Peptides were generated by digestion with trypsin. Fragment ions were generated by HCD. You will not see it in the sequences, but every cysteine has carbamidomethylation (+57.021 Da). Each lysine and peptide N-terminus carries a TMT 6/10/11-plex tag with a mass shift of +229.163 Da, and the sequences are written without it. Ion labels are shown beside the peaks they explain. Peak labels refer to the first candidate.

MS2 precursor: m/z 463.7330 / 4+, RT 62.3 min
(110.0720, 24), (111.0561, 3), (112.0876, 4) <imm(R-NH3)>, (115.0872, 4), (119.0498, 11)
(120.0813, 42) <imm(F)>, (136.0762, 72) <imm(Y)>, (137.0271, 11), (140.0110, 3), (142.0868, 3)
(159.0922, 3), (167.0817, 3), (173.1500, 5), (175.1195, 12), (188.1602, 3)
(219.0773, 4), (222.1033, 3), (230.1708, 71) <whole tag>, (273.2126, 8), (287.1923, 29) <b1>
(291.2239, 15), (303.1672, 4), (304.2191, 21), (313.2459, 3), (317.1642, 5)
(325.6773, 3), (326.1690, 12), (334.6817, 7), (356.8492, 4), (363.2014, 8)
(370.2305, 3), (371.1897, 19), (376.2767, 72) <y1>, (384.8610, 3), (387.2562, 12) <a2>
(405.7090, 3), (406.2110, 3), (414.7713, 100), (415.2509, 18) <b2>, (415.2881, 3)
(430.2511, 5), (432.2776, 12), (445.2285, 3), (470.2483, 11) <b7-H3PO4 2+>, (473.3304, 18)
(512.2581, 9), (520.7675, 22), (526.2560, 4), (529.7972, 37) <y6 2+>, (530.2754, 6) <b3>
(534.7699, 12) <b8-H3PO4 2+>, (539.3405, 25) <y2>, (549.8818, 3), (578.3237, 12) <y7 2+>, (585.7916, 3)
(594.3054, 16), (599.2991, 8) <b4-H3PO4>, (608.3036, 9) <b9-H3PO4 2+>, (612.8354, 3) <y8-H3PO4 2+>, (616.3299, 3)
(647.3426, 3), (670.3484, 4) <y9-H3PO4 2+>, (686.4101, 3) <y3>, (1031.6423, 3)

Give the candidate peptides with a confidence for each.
{"GQDS(ph)PSREFYK": "secure, 98%"}

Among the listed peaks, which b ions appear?
b1, b2 and b3.

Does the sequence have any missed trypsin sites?
1: after R7.

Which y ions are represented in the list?
y1, y2, y3, y6 and y7.

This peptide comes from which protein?
Protocadherin gamma-C5 (Pcdhgc5, Q91XW9), residues 733 to 743.